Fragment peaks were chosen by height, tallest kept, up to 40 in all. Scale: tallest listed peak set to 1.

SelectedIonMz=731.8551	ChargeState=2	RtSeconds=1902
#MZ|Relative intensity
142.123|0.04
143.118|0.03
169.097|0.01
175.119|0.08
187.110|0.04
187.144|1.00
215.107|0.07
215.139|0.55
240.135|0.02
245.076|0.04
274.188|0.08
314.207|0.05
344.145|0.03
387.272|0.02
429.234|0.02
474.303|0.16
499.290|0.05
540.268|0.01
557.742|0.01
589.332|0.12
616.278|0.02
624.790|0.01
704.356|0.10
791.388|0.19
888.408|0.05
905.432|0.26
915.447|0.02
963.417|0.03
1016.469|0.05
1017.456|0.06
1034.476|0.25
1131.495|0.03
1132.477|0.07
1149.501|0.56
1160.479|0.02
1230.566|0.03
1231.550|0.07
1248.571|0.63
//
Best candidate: TIVDENSDDSIVR (prob. 99%)
Formula: C59H99N17O26
Theoretical neutral mass: 1461.6947 Da
Share of listed intensity explained: 93%
Protein's organism: Homo sapiens
Residues whose order the peaks leave open: T1-I2
Fragment annotation: y(1) = 175.119, a(2) = 187.144, b(2) = 215.139, internal DE = 245.076, y(2) = 274.188, b(3) = 314.207, internal VDE = 344.145, y(3) = 387.272, b(4) = 429.234, y(4) = 474.303, b(5)-18 = 540.268, y(5) = 589.332, y(11)-17^2+ = 616.278, y(11)^2+ = 624.790, y(6) = 704.356, y(7) = 791.388, y(8)-17 = 888.408, y(8) = 905.432, y(9)-18 = 1016.469, y(9)-17 = 1017.456, y(9) = 1034.476, y(10)-18 = 1131.495, y(10)-17 = 1132.477, y(10) = 1149.501, y(11)-18 = 1230.566, y(11)-17 = 1231.550, y(11) = 1248.571

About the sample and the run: Organism: Homo sapiens. Precursors were fragmented using HCD.